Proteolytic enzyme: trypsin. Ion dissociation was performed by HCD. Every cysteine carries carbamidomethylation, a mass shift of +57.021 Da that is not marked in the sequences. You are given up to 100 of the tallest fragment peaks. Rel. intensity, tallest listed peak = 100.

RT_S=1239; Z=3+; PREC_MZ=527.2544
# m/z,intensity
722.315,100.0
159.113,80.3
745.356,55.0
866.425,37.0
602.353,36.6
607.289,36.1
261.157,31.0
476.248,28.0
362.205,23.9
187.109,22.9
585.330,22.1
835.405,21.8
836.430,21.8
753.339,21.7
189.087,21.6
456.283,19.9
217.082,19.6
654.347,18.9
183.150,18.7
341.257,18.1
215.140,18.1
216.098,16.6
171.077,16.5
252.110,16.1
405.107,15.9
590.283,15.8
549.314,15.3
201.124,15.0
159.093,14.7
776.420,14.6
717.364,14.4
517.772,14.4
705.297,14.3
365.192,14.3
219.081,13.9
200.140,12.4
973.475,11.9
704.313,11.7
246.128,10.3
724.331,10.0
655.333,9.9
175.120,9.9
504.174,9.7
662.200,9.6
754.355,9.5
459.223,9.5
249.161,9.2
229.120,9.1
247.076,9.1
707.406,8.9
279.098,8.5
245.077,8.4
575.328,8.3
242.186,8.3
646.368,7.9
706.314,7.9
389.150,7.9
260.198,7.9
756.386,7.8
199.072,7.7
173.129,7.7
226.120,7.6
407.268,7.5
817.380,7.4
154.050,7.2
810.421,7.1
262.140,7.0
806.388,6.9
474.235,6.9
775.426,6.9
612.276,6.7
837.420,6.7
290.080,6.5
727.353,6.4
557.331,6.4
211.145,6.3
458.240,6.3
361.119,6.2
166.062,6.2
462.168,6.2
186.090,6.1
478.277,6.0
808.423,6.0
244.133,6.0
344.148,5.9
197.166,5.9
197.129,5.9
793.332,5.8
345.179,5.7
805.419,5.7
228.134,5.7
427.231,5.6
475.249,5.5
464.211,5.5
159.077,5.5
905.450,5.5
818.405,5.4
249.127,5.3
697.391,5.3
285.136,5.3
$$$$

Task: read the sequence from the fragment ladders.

The precursor's neutral mass is 1578.741 Da, given m/z 527.2544 and charge 3+.

Beginning at water plus a proton (19.018), read the y ions from the C-terminus:
y2 261.157: +242.139 = maybe E + L/I, or K + N; order not shown
y3 362.205: +101.048 = T
y4 476.248: +114.043 = N
y5 607.289: +131.041 = M
y6 722.315: +115.026 = D
y7 835.405: +113.090 = L/I
From the last y ion to the intact peptide (MH+): 744.34 = an open gap

b series, reading in from the N-terminus, initial value a proton (1.007):
b2 242.186: +241.179 = maybe K + L/I; order not shown
b3 341.257: +99.071 = V
b4 456.283: +115.026 = D
b5 585.330: +129.047 = E
b6 745.356: +160.026 = C(+57.02)
b8 973.475: +228.119 = maybe D + L/I, or E + V; order not shown

From these steps alone: <241.179>VDECLDMNT<242.139>. L stands for leucine or isoleucine, which have the same mass.

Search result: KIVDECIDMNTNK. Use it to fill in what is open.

241.179 = KI (calculated 241.179)
242.139 = NK (calculated 242.138)
Total: 1578.738 Da calculated, 1578.741 Da from the precursor.

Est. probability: 99%
Peak identities: 242.186: b2; 244.133: y2-NH3; 261.157: y2; 341.257: b3; 344.148: internal VDE; 345.179: y3-NH3; 361.119: internal DMN; 362.205: y3; 389.150: internal CID; 405.107: internal DEC; 456.283: b4; 458.240: y4-H2O; 459.223: y4-NH3; 462.168: internal DMNT; 476.248: y4; 504.174: internal VDEC; 557.331: a5; 585.330: b5; 607.289: y5; 704.313: y6-H2O; 705.297: y6-NH3; 717.364: a6; 722.315: y6; 727.353: b6-H2O; 745.356: b6; 835.405: y7; 973.475: b8